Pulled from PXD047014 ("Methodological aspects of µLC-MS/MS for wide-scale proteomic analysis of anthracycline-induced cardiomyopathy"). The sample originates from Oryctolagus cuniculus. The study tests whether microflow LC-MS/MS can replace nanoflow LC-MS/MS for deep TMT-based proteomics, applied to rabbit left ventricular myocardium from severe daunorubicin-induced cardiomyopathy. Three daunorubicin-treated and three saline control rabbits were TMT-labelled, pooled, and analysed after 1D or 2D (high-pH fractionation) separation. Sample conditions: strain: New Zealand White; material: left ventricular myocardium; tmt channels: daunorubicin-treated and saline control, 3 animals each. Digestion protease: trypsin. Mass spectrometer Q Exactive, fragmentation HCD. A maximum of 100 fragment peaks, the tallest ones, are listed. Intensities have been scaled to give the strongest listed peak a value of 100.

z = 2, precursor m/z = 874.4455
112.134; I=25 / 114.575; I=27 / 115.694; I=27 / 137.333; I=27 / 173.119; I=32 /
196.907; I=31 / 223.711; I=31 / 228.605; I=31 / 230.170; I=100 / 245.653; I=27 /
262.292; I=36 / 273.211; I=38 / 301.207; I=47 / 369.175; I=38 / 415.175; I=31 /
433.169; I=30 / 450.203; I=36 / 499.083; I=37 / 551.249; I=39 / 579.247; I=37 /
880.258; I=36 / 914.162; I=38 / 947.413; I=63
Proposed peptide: [+229.1629]-AC[+45.9877]EPGVDYVYK[+229.1629] 90%
Precursor mass error: +2.2 ppm
Intensity explained: 46%
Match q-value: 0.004
Explained peaks:
230.17 → whole tag
273.21 → a1
301.21 → b1
369.18 → int. PGVD
450.20 → b2
551.25 → a3
579.25 → b3
947.41 → b7